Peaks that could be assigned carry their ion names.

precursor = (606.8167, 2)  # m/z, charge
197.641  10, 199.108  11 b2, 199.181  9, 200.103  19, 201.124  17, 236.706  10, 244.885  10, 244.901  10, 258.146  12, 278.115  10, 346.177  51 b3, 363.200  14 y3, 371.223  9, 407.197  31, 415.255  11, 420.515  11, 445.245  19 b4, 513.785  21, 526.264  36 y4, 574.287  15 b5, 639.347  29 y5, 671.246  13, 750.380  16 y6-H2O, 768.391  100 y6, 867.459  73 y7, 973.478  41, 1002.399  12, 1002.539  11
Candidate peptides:
1) (fo)-VAFVELYTSR (90%)
Formula: C56H85N13O17; Theoretical neutral mass: 1211.6186 Da; Share of listed intensity explained: 58%; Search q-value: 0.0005; Protein match: Protein PSP2 (PSP2, P50109)

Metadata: The biological material was derived from Saccharomyces cerevisiae. Recorded for this sample: material: affinity pull-down eluate. Digested with trypsin. Spectrometer: Orbitrap Fusion Lumos. Fragment m/z values are singly charged equivalents where a charge could be assigned, and as recorded otherwise.